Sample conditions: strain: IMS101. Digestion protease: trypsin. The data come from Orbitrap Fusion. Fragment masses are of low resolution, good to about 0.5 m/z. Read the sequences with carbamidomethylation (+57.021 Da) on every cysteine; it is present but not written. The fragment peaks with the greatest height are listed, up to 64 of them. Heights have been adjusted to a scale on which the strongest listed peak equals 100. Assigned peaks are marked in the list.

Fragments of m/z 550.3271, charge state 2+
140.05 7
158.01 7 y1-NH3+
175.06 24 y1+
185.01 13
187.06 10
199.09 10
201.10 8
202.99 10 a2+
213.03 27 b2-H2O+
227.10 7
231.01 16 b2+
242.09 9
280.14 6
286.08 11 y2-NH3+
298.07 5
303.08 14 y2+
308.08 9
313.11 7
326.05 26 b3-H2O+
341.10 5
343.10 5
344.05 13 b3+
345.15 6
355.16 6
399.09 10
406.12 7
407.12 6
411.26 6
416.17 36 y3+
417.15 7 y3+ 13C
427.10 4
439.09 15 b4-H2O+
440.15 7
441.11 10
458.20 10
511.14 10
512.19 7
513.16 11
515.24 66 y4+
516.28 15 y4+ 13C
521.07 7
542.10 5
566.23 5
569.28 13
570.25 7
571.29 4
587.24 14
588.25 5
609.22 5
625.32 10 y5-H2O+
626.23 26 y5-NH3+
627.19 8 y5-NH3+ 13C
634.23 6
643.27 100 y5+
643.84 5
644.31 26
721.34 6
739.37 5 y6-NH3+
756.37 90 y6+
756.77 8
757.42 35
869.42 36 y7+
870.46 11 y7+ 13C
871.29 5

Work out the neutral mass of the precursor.
1098.640 Da, which is the difference m/z − 1.00728 multiplied by 2.

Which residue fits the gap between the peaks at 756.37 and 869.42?
Spacing 113.05 -> leucine or isoleucine (L/I), residue mass 113.08.

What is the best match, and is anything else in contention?
* ETILQVLQR | 0.99

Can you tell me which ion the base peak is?
The peak at m/z 643.27 is the ion y5+, which here means the last 5 residues (QVLQR), charge 1+.